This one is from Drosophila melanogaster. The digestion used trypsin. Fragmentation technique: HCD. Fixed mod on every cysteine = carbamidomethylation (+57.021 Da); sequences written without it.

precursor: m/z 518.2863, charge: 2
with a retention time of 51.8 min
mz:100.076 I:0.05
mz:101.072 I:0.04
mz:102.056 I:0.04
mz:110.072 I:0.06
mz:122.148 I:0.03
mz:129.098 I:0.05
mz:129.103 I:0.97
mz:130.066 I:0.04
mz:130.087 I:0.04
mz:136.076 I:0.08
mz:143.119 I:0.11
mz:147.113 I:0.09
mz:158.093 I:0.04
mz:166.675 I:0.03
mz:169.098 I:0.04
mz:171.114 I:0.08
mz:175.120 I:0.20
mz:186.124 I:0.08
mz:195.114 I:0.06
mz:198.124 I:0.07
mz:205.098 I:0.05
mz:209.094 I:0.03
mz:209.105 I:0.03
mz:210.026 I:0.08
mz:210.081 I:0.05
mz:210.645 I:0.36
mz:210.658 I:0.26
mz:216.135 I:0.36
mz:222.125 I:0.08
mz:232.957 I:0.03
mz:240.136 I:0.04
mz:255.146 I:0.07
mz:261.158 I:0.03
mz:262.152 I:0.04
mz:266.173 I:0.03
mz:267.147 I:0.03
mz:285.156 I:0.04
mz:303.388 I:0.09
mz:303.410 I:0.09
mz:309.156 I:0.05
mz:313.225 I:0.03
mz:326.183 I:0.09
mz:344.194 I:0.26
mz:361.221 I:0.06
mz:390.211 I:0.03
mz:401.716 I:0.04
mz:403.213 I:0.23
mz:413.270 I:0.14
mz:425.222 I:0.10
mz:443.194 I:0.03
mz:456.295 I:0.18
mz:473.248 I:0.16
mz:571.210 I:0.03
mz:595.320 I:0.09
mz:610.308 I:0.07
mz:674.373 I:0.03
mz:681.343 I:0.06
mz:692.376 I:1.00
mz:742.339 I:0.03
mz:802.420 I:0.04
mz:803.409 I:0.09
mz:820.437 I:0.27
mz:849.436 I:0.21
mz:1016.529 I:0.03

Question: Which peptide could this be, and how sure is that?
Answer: SKQPSFVSR (99%)

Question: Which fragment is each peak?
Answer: y1 at 175.120 | y2 at 262.152 | y3 at 361.221 | y5 at 595.320 | y6 at 692.376 | y7 at 820.437 | b2 at 216.135 | b3 at 344.194 | y1-NH3 at 158.093 | y7-H2O at 802.420 | y7-NH3 at 803.409 | y7-H2O^2 at 401.716 | b2-H2O at 198.124 | b3-H2O at 326.183 | immonium Q at 101.072